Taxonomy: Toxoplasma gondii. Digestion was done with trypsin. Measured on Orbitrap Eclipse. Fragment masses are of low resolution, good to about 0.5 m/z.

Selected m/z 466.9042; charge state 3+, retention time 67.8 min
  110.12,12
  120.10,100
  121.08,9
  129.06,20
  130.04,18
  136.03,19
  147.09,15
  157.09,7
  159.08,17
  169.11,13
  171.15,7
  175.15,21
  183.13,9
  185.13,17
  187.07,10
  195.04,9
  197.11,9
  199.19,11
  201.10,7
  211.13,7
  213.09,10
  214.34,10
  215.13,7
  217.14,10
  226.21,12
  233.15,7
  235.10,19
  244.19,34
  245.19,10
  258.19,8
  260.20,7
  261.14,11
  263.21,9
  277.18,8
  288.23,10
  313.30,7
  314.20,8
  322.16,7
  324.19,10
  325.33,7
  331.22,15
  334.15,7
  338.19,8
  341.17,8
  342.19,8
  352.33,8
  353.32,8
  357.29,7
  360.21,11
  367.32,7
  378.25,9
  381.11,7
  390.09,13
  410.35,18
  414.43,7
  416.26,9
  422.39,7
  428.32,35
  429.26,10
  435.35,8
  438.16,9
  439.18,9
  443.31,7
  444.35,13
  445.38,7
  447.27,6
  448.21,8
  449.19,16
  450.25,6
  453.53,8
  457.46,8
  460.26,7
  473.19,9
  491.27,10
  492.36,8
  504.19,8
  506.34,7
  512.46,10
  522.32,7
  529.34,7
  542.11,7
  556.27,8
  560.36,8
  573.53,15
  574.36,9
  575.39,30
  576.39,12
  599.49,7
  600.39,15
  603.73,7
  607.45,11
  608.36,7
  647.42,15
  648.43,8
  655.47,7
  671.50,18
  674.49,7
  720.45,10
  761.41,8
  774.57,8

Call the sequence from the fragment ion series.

Precursor m/z 466.9042 at 3+ works out to 1397.691 Da neutral mass.

y series, C-terminal residue first, counted from water plus a proton (19.018):
y1 147.09: +128.07 = K/Q
y2 244.19: +97.10 = P
y3 331.22: +87.03 = S
y4 428.32: +97.10 = P
y5 575.39: +147.07 = F
y6 674.49: +99.10 = V
y7 761.41: +86.92 = S
What remains between the final y ion and the whole peptide (MH+)? 637.29 = unidentified residues

b series | from N-terminus | start H+ (1.007):
b2 261.14: +260.13 = possibly E + M, or F + L/I, or L/I + M(+15.99), or P + Y (order not shown)
b3 390.09: +128.95 = E
b4 491.27: +101.18 = T

The complement of y 761.41 lies 147.03 from b 491.27: F

Partial sequence: {260.13}ETFSVFPSP(K/Q).

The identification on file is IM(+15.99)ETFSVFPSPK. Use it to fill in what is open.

- IM(+15.99): calculated 260.119, observed 260.13
Its calculated mass is 1397.690 Da, and the precursor gives 1397.691.

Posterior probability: 99%
Annotation: 120.10 is immonium F, 428.32 is y4, 244.19 is y2, 575.39 is y5, 331.22 is y3, 147.09 is y1, 390.09 is b3, 576.39 is y5 isotope, 226.21 is y2-H2O, 261.14 is b2, 429.26 is y4 isotope, 491.27 is b4, 473.19 is b4-H2O, 314.20 is y3-NH3, 761.41 is y7, 674.49 is y6, 233.15 is a2